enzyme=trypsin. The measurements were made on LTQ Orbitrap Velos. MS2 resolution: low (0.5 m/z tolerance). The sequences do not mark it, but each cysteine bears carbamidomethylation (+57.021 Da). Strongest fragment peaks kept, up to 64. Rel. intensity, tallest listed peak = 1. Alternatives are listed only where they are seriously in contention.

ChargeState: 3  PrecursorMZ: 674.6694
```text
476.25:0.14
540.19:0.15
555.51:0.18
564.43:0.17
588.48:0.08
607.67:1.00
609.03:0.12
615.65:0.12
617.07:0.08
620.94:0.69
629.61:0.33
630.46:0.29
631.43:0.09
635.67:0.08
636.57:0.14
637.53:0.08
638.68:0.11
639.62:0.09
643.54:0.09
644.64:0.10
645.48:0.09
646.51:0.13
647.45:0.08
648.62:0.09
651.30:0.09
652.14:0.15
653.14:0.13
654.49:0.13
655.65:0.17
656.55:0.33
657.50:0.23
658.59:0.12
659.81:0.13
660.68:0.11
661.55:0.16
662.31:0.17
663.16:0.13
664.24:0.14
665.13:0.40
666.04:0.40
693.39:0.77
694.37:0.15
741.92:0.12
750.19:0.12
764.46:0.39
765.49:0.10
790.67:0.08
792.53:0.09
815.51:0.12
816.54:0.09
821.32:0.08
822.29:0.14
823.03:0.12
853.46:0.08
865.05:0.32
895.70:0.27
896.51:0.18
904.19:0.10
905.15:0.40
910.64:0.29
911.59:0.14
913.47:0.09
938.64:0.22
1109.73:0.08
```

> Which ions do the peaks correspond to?
b_5 at 540.19, y_10++ or b_10-H2O++ at 555.51, b_10++ at 564.43, b_11-H2O++ at 620.94, b_11++ at 629.61, b_12-H2O++ at 656.55, b_12++ at 665.13, y_6 at 693.39, y_6 isotope at 694.37, y_13++ or b_14-H2O++ at 741.92, y_7 at 764.46, y_7 isotope at 765.49, b_15++ at 815.51, b_16++ at 865.05, y_16++ at 905.15, b_8 at 913.47, b_17++ at 938.64, y_10 at 1109.73

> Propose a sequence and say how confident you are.
VNPDNPIYLTMAGNEVFK
Match confidence: high

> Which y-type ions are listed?
y6, y7, y10 and y16.

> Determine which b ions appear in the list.
b5, b8, b10, b11, b12, b15, b16 and b17.

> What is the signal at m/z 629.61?
m/z 629.61 is assigned as b_11++, that is, the first 11 residues (VNPDNPIYLTM), charge 2+.